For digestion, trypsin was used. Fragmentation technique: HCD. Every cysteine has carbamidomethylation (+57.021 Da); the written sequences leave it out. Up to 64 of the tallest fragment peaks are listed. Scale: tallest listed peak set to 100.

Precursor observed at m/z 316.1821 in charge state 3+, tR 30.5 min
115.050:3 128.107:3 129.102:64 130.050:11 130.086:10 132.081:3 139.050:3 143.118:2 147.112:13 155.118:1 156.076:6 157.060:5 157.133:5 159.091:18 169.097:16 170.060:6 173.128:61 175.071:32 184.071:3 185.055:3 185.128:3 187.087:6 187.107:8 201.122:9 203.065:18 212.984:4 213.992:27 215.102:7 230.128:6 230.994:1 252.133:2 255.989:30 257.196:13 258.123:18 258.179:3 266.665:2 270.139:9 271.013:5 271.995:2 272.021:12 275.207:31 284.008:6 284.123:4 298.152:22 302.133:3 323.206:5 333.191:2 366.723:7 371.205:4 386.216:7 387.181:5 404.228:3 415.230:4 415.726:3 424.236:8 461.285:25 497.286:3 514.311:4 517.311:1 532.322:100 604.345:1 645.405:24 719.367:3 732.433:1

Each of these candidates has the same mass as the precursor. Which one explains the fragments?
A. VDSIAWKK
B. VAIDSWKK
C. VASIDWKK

Answer: A

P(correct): 99%
Ions assigned: 129.102: y1-H2O | 130.086: y1-NH3 | 147.112: y1 | 159.091: W immonium | 187.107: a2 | 215.102: b2 | 257.196: y2-H2O | 258.179: y2-NH3 | 266.665: y4++ | 275.207: y2 | 284.123: b3-H2O | 302.133: b3 | 323.206: y5++ | 366.723: y6++ | 371.205: IAW internal | 386.216: AWK internal | 415.230: y7-H2O++ | 415.726: y7-NH3++ | 424.236: y7++ | 461.285: y3 | 514.311: y4-H2O | 532.322: y4 | 645.405: y5 | 732.433: y6